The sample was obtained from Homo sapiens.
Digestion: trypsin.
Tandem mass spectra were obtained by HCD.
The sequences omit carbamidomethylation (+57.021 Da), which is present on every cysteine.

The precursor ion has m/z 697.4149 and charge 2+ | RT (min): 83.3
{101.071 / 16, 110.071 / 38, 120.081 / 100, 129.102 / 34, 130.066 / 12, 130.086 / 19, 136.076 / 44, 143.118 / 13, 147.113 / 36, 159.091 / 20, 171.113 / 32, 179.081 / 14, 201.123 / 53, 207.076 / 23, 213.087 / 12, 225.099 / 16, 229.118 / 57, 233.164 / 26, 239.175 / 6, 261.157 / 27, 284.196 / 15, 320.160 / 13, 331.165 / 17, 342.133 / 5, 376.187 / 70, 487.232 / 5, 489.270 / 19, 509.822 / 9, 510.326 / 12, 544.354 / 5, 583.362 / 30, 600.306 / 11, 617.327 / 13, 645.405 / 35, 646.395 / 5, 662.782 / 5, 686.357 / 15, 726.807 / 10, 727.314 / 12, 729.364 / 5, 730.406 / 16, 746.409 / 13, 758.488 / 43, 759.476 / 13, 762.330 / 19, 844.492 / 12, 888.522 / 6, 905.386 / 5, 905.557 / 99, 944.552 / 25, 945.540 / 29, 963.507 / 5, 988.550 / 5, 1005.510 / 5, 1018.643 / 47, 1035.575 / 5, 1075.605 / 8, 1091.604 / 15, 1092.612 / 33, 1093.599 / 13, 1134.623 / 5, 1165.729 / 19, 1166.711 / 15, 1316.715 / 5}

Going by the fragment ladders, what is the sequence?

Converting the precursor at m/z 697.4149 (2+) to neutral mass gives 1392.815 Da.

Reading from the C-terminal end, the y series starts at water plus a proton (19.018):
y1 147.113: +128.095 = K
y ion 544.354: +397.241 = an unread stretch
y ion 645.405: +101.051 = T
y ion 758.488: +113.083 = L/I
y ion 905.557: +147.069 = F
y ion 1018.643: +113.086 = L/I
Beyond the last y ion, up to the whole peptide (MH+): 375.18 = an unread stretch

b series, reading in from the N-terminus, initial value a proton (1.007):
b2 229.118: +228.111 = a gap, perhaps D + L/I, or E + V, or M + P
b3 376.187: +147.069 = F
b4 489.270: +113.083 = L/I
b ion 1134.623: +645.353 = an unread stretch
Taking water and the last b ion from MH+ leaves 241.19 = a gap, perhaps K + L/I

From b 1134.623, y 544.354 and the neutral mass: 284.15 = a gap, perhaps F + H, or Q + R
From b 1134.623, y 147.113 and the neutral mass: 113.09 = L/I

These singly charged ions give only part of the sequence: <gap 228.111>FLFLT<gap 284.15>LK. L is written for L/I.

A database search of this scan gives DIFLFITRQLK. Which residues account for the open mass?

228.111 = DI (calculated 228.111)
284.15 = RQ (calculated 284.160)
Its calculated mass is 1392.813 Da, and the precursor gives 1392.815.

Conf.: high, 99%
Ions assigned: 147.113 (y1); 544.354 (y4); 645.405 (y5); 758.488 (y6); 905.557 (y7); 1018.643 (y8); 509.822 (y8^2); 583.362 (y9^2); 229.118 (b2); 376.187 (b3); 489.270 (b4); 1134.623 (b9); 129.102 (y1-H2O); 130.086 (y1-NH3); 888.522 (y7-NH3); 201.123 (a2); 233.164 (internal IF-CO); 261.157 (internal IF); 101.071 (immonium Q); 120.081 (immonium F)